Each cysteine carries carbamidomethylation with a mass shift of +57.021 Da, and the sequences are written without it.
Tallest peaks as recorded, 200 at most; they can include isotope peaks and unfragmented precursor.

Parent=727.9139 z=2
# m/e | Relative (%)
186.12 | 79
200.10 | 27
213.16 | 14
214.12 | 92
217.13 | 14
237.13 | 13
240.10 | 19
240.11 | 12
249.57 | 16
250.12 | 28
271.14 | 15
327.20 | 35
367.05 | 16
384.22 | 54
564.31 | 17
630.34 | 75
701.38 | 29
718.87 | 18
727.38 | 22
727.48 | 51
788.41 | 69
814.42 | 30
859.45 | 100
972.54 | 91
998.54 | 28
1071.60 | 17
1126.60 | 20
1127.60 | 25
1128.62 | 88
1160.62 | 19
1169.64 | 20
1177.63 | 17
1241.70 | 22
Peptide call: NVLGVLASAPLEGSK - 99%
Chemical formula: C64H111N17O21; Precursor error: -0.5 ppm; Share of listed intensity explained: 64%; Backbone bonds with an ion: 8 of 14; Protein: Putative phosphoinositide binding protein (CTHT_0051170, G0SDB4); Protein positions: 709-723; Organism: Chaetomium thermophilum; Measured neutral mass: 1453.813 Da; Stretches of unproven order: N1-V2, P10-K15
Peak annotations: 186.12 -> a2, 213.16 -> int(VL), 214.12 -> b2, 327.20 -> b3, 384.22 -> b4, 630.34 -> y6, 701.38 -> y7, 788.41 -> y8, 859.45 -> y9, 972.54 -> y10, 1071.60 -> y11, 1128.62 -> y12, 1241.70 -> y13

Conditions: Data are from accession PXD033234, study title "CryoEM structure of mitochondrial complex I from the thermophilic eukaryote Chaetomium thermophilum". Species of origin: Thermochaetoides thermophila. The sample: material: purified mitochondrial complex I. The proteins were cleaved with trypsin. Setup: Orbitrap Fusion Lumos, HCD.